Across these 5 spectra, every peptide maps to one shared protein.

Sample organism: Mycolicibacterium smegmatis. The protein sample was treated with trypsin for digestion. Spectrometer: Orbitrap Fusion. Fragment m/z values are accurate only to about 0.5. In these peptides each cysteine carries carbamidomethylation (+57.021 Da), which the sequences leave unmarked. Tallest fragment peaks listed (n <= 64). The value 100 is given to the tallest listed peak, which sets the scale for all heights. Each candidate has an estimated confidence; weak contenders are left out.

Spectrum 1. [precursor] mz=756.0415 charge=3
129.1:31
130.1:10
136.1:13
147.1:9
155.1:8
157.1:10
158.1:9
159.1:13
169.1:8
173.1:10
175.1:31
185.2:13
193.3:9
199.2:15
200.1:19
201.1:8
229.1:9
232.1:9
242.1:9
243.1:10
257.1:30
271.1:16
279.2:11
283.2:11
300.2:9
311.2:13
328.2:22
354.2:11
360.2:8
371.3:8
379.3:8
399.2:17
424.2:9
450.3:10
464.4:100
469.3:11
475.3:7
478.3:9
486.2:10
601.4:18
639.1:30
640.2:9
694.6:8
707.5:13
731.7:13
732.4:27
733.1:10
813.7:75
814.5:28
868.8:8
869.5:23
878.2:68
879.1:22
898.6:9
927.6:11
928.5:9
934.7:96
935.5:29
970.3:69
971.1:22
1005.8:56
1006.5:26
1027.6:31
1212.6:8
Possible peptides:
1. GAQAALEYGESFDGIRPETVR (0.99)
Fragment assignments:
129.1:31 b2+
130.1:10 ?
136.1:13 imm. Y
147.1:9 ?
155.1:8 ?
157.1:10 y1-H2O+
158.1:9 ?
159.1:13 ?
169.1:8 ?
173.1:10 ?
175.1:31 y1+
185.2:13 ?
193.3:9 ?
199.2:15 ?
200.1:19 ?
201.1:8 ?
229.1:9 a3+
232.1:9 ?
242.1:9 ?
243.1:10 ?
257.1:30 ?
271.1:16 ?
279.2:11 ?
283.2:11 ?
300.2:9 a4+
311.2:13 b4-NH3+
328.2:22 b4+
354.2:11 ?
360.2:8 ?
371.3:8 a5+
379.3:8 y6++
399.2:17 b5+
424.2:9 ?
450.3:10 ?
464.4:100 y8++
469.3:11 y12+++
475.3:7 ?
478.3:9 ?
486.2:10 ?
601.4:18 y5+
639.1:30 y11++
640.2:9 ?
694.6:8 ?
707.5:13 ?
731.7:13 ?
732.4:27 ?
733.1:10 ?
813.7:75 y14++
814.5:28 ?
868.8:8 ?
869.5:23 ?
878.2:68 y15++
879.1:22 ?
898.6:9 ?
927.6:11 y8+
928.5:9 ?
934.7:96 y16++
935.5:29 ?
970.3:69 y17++
971.1:22 ?
1005.8:56 y18++
1006.5:26 ?
1027.6:31 ?
1212.6:8 ?

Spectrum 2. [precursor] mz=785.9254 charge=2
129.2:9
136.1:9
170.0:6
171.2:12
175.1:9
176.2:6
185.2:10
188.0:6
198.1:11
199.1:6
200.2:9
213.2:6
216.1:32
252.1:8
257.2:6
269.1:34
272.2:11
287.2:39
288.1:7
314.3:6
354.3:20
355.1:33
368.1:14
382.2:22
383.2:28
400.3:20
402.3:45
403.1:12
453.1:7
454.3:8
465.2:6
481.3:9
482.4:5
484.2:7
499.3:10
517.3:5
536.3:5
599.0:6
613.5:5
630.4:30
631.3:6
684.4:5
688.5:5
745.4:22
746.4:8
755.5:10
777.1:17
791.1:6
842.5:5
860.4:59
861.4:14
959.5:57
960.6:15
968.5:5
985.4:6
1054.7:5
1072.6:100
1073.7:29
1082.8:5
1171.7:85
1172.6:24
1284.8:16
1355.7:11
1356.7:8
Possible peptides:
1. QSAIVLVDDIDAGVR (0.99)
Fragment assignments:
129.2:9 ?
136.1:9 ?
170.0:6 ?
171.2:12 ?
175.1:9 y1+
176.2:6 ?
185.2:10 ?
188.0:6 a2+
198.1:11 b2-H2O+
199.1:6 ?
200.2:9 ?
213.2:6 ?
216.1:32 b2+
252.1:8 ?
257.2:6 y2-NH3+
269.1:34 b3-H2O+
272.2:11 ?
287.2:39 b3+
288.1:7 ?
314.3:6 y3-NH3+
354.3:20 ?
355.1:33 ?
368.1:14 ?
382.2:22 b4-H2O+
383.2:28 b4-NH3+
400.3:20 b4+
402.3:45 y4+
403.1:12 y4+ 13C
453.1:7 ?
454.3:8 ?
465.2:6 ?
481.3:9 b5-H2O+
482.4:5 ?
484.2:7 ?
499.3:10 b5+
517.3:5 y5+
536.3:5 ?
599.0:6 ?
613.5:5 y6-NH3+
630.4:30 y6+
631.3:6 y6+ 13C
684.4:5 ?
688.5:5 ?
745.4:22 y7+
746.4:8 y7+ 13C
755.5:10 ?
777.1:17 p-H2O++
791.1:6 ?
842.5:5 y8-H2O+
860.4:59 y8+
861.4:14 y8+ 13C
959.5:57 y9+
960.6:15 y9+ 13C
968.5:5 ?
985.4:6 ?
1054.7:5 ?
1072.6:100 y10+
1073.7:29 y10+ 13C
1082.8:5 ?
1171.7:85 y11+
1172.6:24 y11+ 13C
1284.8:16 y12+
1355.7:11 y13+
1356.7:8 y13+ 13C

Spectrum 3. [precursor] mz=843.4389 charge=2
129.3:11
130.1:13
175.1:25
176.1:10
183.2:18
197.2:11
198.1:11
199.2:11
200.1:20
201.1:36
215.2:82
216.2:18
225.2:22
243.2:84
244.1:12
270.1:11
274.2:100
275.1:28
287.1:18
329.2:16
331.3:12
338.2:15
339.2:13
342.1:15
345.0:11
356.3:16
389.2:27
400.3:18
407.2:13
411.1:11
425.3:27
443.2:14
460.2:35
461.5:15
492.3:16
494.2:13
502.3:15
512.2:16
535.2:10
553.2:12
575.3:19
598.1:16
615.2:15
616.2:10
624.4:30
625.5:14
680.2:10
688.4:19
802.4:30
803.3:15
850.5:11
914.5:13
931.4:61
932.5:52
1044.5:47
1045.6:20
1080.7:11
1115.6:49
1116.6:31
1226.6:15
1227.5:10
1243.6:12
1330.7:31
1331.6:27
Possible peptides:
1. ELLSQALENLDADVR (0.99)
Fragment assignments:
129.3:11 ?
130.1:13 ?
175.1:25 y1+
176.1:10 ?
183.2:18 ?
197.2:11 ?
198.1:11 ?
199.2:11 ?
200.1:20 ?
201.1:36 ?
215.2:82 a2+
216.2:18 ?
225.2:22 b2-H2O+
243.2:84 b2+
244.1:12 ?
270.1:11 ?
274.2:100 y2+
275.1:28 ?
287.1:18 ?
329.2:16 ?
331.3:12 ?
338.2:15 b3-H2O+
339.2:13 ?
342.1:15 ?
345.0:11 ?
356.3:16 b3+
389.2:27 y3+
400.3:18 ?
407.2:13 ?
411.1:11 ?
425.3:27 b4-H2O+
443.2:14 b4+
460.2:35 y4+
461.5:15 ?
492.3:16 ?
494.2:13 ?
502.3:15 ?
512.2:16 ?
535.2:10 ?
553.2:12 b5-H2O+
575.3:19 y5+
598.1:16 ?
615.2:15 ?
616.2:10 ?
624.4:30 b6-H2O+
625.5:14 b6-H2O+ 13C
680.2:10 ?
688.4:19 y6+
802.4:30 y7+
803.3:15 y7+ 13C
850.5:11 ?
914.5:13 ?
931.4:61 y8+
932.5:52 ?
1044.5:47 y9+
1045.6:20 y9+ 13C
1080.7:11 ?
1115.6:49 y10+
1116.6:31 y10+ 13C
1226.6:15 b11+ or y11-NH3+
1227.5:10 ?
1243.6:12 y11+
1330.7:31 y12+
1331.6:27 y12+ 13C

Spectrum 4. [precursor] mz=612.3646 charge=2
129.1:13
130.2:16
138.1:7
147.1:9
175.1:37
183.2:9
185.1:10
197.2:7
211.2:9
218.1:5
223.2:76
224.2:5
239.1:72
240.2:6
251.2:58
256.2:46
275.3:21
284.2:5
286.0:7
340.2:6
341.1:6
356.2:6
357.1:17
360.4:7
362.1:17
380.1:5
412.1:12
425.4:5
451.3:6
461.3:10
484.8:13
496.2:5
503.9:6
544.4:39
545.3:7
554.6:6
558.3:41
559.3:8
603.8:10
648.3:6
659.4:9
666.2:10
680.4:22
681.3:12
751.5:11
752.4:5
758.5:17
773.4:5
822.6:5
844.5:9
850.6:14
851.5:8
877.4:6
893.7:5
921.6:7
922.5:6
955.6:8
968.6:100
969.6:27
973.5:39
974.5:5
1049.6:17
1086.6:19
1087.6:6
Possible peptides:
1. VRPIVDAVAQR (0.99)
Fragment assignments:
129.1:13 ?
130.2:16 ?
138.1:7 ?
147.1:9 ?
175.1:37 y1+
183.2:9 ?
185.1:10 ?
197.2:7 ?
211.2:9 ?
218.1:5 ?
223.2:76 ?
224.2:5 ?
239.1:72 b2-NH3+
240.2:6 ?
251.2:58 ?
256.2:46 b2+
275.3:21 ?
284.2:5 ?
286.0:7 ?
340.2:6 ?
341.1:6 ?
356.2:6 y3-H2O+
357.1:17 y3-NH3+
360.4:7 ?
362.1:17 ?
380.1:5 ?
412.1:12 ?
425.4:5 ?
451.3:6 ?
461.3:10 b9++
484.8:13 y9++
496.2:5 ?
503.9:6 ?
544.4:39 y5+
545.3:7 y5+ 13C
554.6:6 ?
558.3:41 ?
559.3:8 ?
603.8:10 ?
648.3:6 ?
659.4:9 y6+
666.2:10 ?
680.4:22 b6+
681.3:12 b6+ 13C
751.5:11 b7+
752.4:5 b7+ 13C
758.5:17 y7+
773.4:5 ?
822.6:5 a8+
844.5:9 ?
850.6:14 b8+
851.5:8 b8+ 13C
877.4:6 ?
893.7:5 a9+
921.6:7 b9+
922.5:6 ?
955.6:8 ?
968.6:100 y9+
969.6:27 y9+ 13C
973.5:39 ?
974.5:5 ?
1049.6:17 b10+
1086.6:19 ?
1087.6:6 ?

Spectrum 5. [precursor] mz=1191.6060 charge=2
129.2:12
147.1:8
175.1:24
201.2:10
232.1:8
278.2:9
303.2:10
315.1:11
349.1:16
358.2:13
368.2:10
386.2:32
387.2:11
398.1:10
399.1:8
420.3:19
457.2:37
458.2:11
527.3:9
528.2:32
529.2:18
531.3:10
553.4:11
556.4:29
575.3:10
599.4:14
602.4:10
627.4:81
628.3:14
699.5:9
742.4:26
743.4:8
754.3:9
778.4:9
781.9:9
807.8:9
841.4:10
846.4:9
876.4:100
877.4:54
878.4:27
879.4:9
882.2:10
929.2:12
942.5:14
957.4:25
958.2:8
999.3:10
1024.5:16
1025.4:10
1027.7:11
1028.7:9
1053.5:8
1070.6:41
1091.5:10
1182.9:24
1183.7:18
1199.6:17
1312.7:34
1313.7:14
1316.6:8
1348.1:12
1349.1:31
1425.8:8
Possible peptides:
1. TVNAYAAEHLEIQTVDAPGVAGR (0.99)
Fragment assignments:
129.2:12 ?
147.1:8 ?
175.1:24 y1+
201.2:10 b2+
232.1:8 y2+
278.2:9 ?
303.2:10 y3+
315.1:11 b3+
349.1:16 ?
358.2:13 a4+
368.2:10 b4-H2O+
386.2:32 b4+
387.2:11 b4+ 13C
398.1:10 ?
399.1:8 ?
420.3:19 ?
457.2:37 ?
458.2:11 ?
527.3:9 ?
528.2:32 ?
529.2:18 ?
531.3:10 b5-H2O+
553.4:11 ?
556.4:29 y6+
575.3:10 ?
599.4:14 ?
602.4:10 b6-H2O+
627.4:81 y7+
628.3:14 y7+ 13C
699.5:9 ?
742.4:26 y8+
743.4:8 y8+ 13C
754.3:9 ?
778.4:9 ?
781.9:9 y15++
807.8:9 ?
841.4:10 y9+
846.4:9 y16++
876.4:100 ?
877.4:54 ?
878.4:27 ?
879.4:9 ?
882.2:10 y17++
929.2:12 ?
942.5:14 y10+
957.4:25 b9+
958.2:8 b9+ 13C
999.3:10 y19++
1024.5:16 ?
1025.4:10 ?
1027.7:11 ?
1028.7:9 ?
1053.5:8 b10-NH3+ or y11-NH3+
1070.6:41 y11+ or b10+
1091.5:10 y21++
1182.9:24 p-H2O++
1183.7:18 y12+
1199.6:17 b11+
1312.7:34 y13+
1313.7:14 y13+ 13C
1316.6:8 ?
1348.1:12 ?
1349.1:31 ?
1425.8:8 y14+

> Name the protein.
Histidinol dehydrogenase (hisD, A0QX81).

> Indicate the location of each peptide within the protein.
VRPIVDAVAQR (42-52), GAQAALEYGESFDGIRPETVR (53-73), ELLSQALENLDADVR (77-91), QSAIVLVDDIDAGVR (320-334), TVNAYAAEHLEIQTVDAPGVAGR (335-357).

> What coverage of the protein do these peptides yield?
The protein has 445 residues and they cover 85 of them (19%).